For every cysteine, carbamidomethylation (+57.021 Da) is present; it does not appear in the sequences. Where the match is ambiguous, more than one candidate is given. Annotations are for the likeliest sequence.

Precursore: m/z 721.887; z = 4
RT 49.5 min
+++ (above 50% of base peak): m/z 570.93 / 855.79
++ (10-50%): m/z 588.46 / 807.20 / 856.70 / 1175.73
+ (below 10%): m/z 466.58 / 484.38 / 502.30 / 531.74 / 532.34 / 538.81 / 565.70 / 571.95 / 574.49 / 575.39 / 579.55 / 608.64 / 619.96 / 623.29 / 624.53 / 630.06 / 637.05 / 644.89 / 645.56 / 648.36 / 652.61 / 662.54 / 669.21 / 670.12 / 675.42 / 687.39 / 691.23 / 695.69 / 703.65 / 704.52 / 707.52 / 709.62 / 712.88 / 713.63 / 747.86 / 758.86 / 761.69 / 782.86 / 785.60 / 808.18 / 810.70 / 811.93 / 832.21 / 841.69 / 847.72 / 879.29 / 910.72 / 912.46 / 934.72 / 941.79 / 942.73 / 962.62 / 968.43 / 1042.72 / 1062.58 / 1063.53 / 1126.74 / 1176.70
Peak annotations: [(807.20, "y14++"), (855.79, "y15++ +P"), (570.93, "y15+++"), (531.74, "b9++"), (588.46, "b10++ +L"), (637.05, "b11++ +P"), (1175.73, "b10 or y21-H2O++")]
First choice: VFNREDGDELPPGVNQLVRVYIVQK (prob. 0.90)
Molecular formula: C129H206N36O39
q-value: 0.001
Organism: Bacillus subtilis
Precursor neutral mass: 2883.519 Da
Stretches of unproven order: V1-E9, P12-K25

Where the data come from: The specimen is from Bacillus subtilis subsp. subtilis str. 168. Sample details: strain: 168 trp+; material: cells (intracellular proteins); extract: Lys-C digest; method: LTQ Orbitrap Elite, CID. The fragments were produced by CID. Fragment tolerance: 0.5 m/z.